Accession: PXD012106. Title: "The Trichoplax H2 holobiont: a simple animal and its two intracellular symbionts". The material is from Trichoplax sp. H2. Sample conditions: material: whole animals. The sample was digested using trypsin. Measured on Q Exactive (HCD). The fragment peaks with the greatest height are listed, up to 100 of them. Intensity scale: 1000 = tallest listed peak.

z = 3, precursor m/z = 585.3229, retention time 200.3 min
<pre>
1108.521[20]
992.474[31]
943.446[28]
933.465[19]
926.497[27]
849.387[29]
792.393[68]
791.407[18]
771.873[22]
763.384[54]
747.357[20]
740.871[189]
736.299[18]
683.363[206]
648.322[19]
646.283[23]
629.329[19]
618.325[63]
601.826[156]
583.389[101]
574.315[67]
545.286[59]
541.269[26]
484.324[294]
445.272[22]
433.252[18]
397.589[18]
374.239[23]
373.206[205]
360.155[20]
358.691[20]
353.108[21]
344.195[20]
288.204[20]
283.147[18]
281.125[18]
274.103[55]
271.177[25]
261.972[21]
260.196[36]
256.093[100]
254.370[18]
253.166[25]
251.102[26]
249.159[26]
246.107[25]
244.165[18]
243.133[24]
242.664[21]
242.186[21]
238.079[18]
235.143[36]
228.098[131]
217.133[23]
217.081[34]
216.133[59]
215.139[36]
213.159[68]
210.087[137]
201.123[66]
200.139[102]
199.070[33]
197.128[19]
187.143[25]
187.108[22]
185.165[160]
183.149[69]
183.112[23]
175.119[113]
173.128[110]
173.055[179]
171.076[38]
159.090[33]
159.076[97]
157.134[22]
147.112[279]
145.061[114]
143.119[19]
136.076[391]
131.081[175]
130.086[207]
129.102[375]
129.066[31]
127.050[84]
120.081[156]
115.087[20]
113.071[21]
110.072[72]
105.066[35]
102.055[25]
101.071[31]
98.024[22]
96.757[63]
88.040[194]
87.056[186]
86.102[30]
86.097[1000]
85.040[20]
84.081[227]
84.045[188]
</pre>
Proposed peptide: SASKPFPLNNDVPVLR [98%]
Modified residues: none
Formula: C79H128N22O23
Share of listed intensity explained: 35%
Cleavages seen: 8 of 15
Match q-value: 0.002
Source protein: Coatomer subunit delta (TRIADDRAFT_61957, B3SCF9)
Measured neutral mass: 1752.947 Da
Order not shown by the fragments: S1-A2, K4-F6, P7-L8, N9-D11, P13-V14
Marked peaks: 86.097 imm(L/I), 484.324 y4, 84.081 imm(K-NH3), 88.040 imm(D), 87.056 imm(N), 131.081 a2, 120.081 imm(F), 228.098 b3-H2O, 175.119 y1, 583.389 y5, 159.076 b2, 618.325 b6, 926.497 y8, 246.107 b3, 271.177 y2-NH3, 242.664 y4++, 288.204 y2
Further peaks fit a co-eluting peptide: DGTDYIRPFDEANIK, charge 3, m/z 585.28; its peaks: 147.112 y1, 173.055 b2, 260.196 y2, 274.103 b3, 374.239 y3, 574.315 y5, 933.465 y8